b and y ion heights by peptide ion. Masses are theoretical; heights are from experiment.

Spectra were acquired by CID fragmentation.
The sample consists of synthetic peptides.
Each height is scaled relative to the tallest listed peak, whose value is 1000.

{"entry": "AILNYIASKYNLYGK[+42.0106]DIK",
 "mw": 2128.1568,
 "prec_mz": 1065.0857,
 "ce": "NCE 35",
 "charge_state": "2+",
 "ms2": [[375.224, 70, "y(3)"], [412.255, 20, "b(4)"], [487.787, 80, "b(9)(2+)"], [545.329, 50, "y(4)"], [575.319, 280, "b(5)"], [602.351, 290, "y(5)"], [626.340, 20, "b(11)(2+)"], [642.353, 30, "y(10)(2+)"], [688.403, 80, "b(6)"], [759.440, 100, "b(7)"], [764.414, 50, "b(13)(2+)"], [765.414, 310, "y(6)"], [777.930, 50, "y(13)(2+)"], [792.925, 30, "b(14)(2+)"], [846.472, 100, "b(8)"], [859.462, 120, "y(14)(2+)"], [878.498, 160, "y(7)"], [916.483, 190, "y(15)(2+)"], [935.491, 50, "b(16)(2+)"], [973.025, 340, "y(16)(2+)"], [974.567, 100, "b(9)"], [992.541, 540, "y(8)"], [1029.567, 50, "y(17)(2+)"], [1137.630, 260, "b(10)"], [1155.604, 910, "y(9)"], [1251.673, 110, "b(11)"], [1283.699, 330, "y(10)"], [1364.757, 250, "b(12)"], [1370.731, 710, "y(11)"], [1441.769, 1000, "y(12)"], [1527.821, 200, "b(13)"], [1554.853, 460, "y(13)"], [1584.842, 20, "b(14)"], [1717.916, 80, "y(14)"], [1754.948, 110, "b(15)"], [1831.959, 30, "y(15)"], [1869.974, 360, "b(16)"], [1983.059, 50, "b(17)"]]}

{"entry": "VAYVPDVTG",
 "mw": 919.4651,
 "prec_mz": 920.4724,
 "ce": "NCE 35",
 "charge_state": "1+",
 "ms2": [[334.176, 30, "b(3)"], [433.245, 70, "b(4)"], [488.235, 1000, "y(5)"], [530.297, 10, "b(5)"], [587.304, 90, "y(6)"], [645.324, 190, "b(6)"], [744.393, 870, "b(7)"], [750.367, 170, "y(7)"], [845.440, 350, "b(8)"]]}

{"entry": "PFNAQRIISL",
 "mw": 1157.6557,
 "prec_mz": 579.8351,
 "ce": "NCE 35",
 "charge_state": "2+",
 "ms2": [[219.134, 130, "y(2)"], [245.128, 90, "b(2)"], [301.205, 30, "y(5)(2+)"], [332.218, 70, "y(3)"], [357.688, 150, "b(6)(2+)"], [359.171, 90, "b(3)"], [400.753, 110, "y(7)(2+)"], [414.230, 540, "b(7)(2+)"], [430.208, 80, "b(4)"], [445.302, 20, "y(4)"], [457.775, 140, "y(8)(2+)"], [470.772, 690, "b(8)(2+)"], [514.288, 1000, "b(9)(2+)"], [531.309, 130, "y(9)(2+)"], [558.267, 240, "b(5)"], [601.403, 60, "y(5)"], [714.368, 110, "b(6)"], [729.462, 120, "y(6)"], [800.499, 90, "y(7)"], [827.452, 270, "b(7)"], [914.542, 390, "y(8)"], [940.536, 350, "b(8)"], [1027.568, 80, "b(9)"], [1061.610, 30, "y(9)"]]}

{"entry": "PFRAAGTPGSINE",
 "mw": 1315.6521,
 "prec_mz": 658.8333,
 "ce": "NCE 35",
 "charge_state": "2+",
 "ms2": [[245.128, 40, "b(2)"], [262.103, 100, "y(2)"], [401.230, 50, "b(3)"], [462.219, 70, "y(4)"], [472.267, 70, "b(4)"], [519.241, 140, "y(5)"], [528.285, 60, "b(11)(2+)"], [543.304, 170, "b(5)"], [585.307, 460, "b(12)(2+)"], [600.325, 70, "b(6)"], [610.307, 80, "y(12)(2+)"], [616.294, 1000, "y(6)"], [701.373, 950, "b(7)"], [717.341, 40, "y(7)"], [774.363, 50, "y(8)"], [798.426, 20, "b(8)"], [845.400, 20, "y(9)"], [855.447, 60, "b(9)"], [916.437, 60, "y(10)"], [942.479, 140, "b(10)"], [1055.563, 470, "b(11)"], [1072.538, 30, "y(11)"]]}

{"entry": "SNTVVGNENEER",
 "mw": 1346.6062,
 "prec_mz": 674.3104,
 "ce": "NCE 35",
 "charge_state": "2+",
 "ms2": [[202.082, 20, "b(2)"], [303.130, 90, "b(3)"], [304.162, 60, "y(2)"], [402.198, 160, "b(4)"], [433.204, 30, "y(3)"], [473.715, 50, "y(8)(2+)"], [501.267, 250, "b(5)"], [523.249, 30, "y(9)(2+)"], [547.247, 90, "y(4)"], [558.288, 40, "b(6)"], [573.773, 170, "y(10)(2+)"], [630.794, 30, "y(11)(2+)"], [790.333, 150, "y(6)"], [801.374, 30, "b(8)"], [847.354, 1000, "y(7)"], [915.417, 20, "b(9)"], [946.422, 750, "y(8)"], [1044.459, 40, "b(10)"], [1045.491, 110, "y(9)"], [1146.539, 50, "y(10)"], [1173.502, 20, "b(11)"]]}

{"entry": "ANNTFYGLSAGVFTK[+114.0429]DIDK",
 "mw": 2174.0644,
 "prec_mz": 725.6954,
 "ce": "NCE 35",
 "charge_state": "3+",
 "ms2": [[245.629, 30, "y(4)(2+)"], [262.140, 30, "y(2)"], [300.130, 30, "b(3)"], [366.698, 50, "y(5)(2+)"], [375.224, 60, "y(3)"], [401.178, 80, "b(4)"], [417.222, 30, "y(6)(2+)"], [490.251, 150, "y(4)"], [540.290, 40, "y(8)(2+)"], [548.246, 80, "b(5)"], [568.801, 50, "y(9)(2+)"], [604.320, 80, "y(10)(2+)"], [647.836, 170, "y(11)(2+)"], [704.378, 150, "y(12)(2+)"], [711.310, 90, "b(6)"], [732.389, 100, "y(5)"], [768.331, 30, "b(7)"], [814.420, 450, "y(14)(2+)"], [833.436, 120, "y(6)"], [843.418, 70, "b(15)(2+)"], [881.415, 80, "b(8)"], [887.954, 1000, "y(15)(2+)"], [900.931, 360, "b(16)(2+)"], [938.478, 600, "y(16)(2+)"], [957.473, 50, "b(17)(2+)"], [968.447, 20, "b(9)"], [980.505, 370, "y(7)"], [995.499, 400, "y(17)(2+)"], [1014.987, 40, "b(18)(2+)"], [1039.484, 20, "b(10)"], [1052.521, 20, "y(18)(2+)"], [1079.573, 50, "y(8)"], [1096.506, 30, "b(11)"], [1136.595, 50, "y(9)"], [1195.574, 20, "b(12)"], [1207.632, 30, "y(10)"], [1294.664, 30, "y(11)"]]}

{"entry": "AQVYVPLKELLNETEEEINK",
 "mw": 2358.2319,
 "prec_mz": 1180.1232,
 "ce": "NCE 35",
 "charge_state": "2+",
 "ms2": [[374.240, 40, "y(3)"], [462.235, 90, "b(4)"], [503.282, 60, "y(4)"], [561.303, 90, "b(5)"], [632.325, 70, "y(5)"], [761.368, 40, "y(6)"], [771.440, 10, "b(7)"], [794.907, 40, "y(13)(2+)"], [862.415, 110, "y(7)"], [864.464, 20, "b(15)(2+)"], [899.975, 290, "y(15)(2+)"], [949.509, 120, "y(16)(2+)"], [991.458, 80, "y(8)"], [993.507, 40, "b(17)(2+)"], [1028.578, 60, "b(9)"], [1031.041, 120, "y(17)(2+)"], [1050.049, 10, "b(18)(2+)"], [1080.575, 130, "y(18)(2+)"], [1105.501, 230, "y(9)"], [1107.070, 120, "b(19)(2+)"], [1141.662, 110, "b(10)"], [1144.605, 20, "y(19)(2+)"], [1218.585, 150, "y(10)"], [1254.746, 90, "b(11)"], [1331.669, 140, "y(11)"], [1368.789, 50, "b(12)"], [1460.712, 220, "y(12)"], [1497.831, 60, "b(13)"], [1588.807, 90, "y(13)"], [1598.879, 20, "b(14)"], [1701.891, 30, "y(14)"], [1727.921, 40, "b(15)"], [1798.943, 1000, "y(15)"], [1856.964, 50, "b(16)"], [1898.012, 70, "y(16)"], [1986.007, 50, "b(17)"]]}